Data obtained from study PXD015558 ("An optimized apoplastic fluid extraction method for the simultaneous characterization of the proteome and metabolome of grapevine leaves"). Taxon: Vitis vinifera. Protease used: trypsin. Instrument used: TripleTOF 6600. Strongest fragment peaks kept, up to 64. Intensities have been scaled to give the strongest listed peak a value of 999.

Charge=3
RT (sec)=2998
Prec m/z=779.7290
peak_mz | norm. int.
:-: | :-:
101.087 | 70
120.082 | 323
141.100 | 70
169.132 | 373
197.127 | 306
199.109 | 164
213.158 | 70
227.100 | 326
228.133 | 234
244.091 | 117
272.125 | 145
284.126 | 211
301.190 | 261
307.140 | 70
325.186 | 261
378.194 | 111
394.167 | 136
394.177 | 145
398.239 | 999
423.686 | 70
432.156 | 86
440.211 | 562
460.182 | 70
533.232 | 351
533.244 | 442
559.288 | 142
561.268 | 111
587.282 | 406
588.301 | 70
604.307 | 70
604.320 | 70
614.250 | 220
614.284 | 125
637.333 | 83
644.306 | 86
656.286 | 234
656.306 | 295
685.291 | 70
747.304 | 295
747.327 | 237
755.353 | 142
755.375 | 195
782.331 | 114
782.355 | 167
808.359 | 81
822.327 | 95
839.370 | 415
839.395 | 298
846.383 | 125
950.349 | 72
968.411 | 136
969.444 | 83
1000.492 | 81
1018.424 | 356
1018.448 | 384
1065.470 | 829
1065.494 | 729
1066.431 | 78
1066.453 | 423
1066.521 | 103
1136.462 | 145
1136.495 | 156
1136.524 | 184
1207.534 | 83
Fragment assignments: 301.190 y3, 398.239 y4, 637.333 b6, 120.082 imm(F)
Possible peptides:
1. SAIDHLSQFADDGGAELIVPPGK | tentative
Neutral mass: 2336.165 Da